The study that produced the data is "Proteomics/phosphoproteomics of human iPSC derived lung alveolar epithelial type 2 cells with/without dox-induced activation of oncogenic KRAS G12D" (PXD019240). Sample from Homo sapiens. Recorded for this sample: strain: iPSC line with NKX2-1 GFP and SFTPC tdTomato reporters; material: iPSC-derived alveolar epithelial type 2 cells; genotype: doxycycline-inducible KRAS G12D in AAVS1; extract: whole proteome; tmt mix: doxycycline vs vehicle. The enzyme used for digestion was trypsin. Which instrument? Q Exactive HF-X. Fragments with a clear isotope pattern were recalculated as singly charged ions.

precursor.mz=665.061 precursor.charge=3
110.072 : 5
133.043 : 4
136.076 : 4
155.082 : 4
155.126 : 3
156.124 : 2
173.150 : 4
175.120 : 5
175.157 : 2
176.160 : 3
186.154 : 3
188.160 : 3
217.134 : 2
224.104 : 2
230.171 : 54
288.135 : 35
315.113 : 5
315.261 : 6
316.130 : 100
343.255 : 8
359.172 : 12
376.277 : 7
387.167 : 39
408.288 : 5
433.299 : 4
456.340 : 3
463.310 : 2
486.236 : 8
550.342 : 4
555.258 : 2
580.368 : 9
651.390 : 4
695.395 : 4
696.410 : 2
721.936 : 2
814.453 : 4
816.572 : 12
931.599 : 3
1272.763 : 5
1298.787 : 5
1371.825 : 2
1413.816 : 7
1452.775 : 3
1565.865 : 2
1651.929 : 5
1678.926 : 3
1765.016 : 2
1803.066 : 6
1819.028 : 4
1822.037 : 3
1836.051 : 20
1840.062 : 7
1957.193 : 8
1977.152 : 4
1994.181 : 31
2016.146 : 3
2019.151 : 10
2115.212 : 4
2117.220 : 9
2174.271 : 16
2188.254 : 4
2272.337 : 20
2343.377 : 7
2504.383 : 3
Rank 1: [+229.1629]-ILNK[+229.1629]QQDDFGK[+229.1629] [fairly high, 90%]
Modified residues: a TMT 6/10/11-plex tag on the N-terminus, a TMT 6/10/11-plex tag on K4 and a TMT 6/10/11-plex tag on K11; Formula: C81[13C]12H152N19[15N]3O25; Calculated mass: 1992.1613 Da; Bonds covered: 6 of 10; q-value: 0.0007; Source protein: Serotransferrin (TF, Q29443); Residues: 626-636; Residues the ladder does not order: N3-D7
Annotated peaks: whole tag (230.17); a1 (315.26); b1 (343.26); y1 (376.28); y2 (433.30); b2 (456.34); y3 (580.37); y4 (695.40); b7 (1298.79); b8 (1413.82)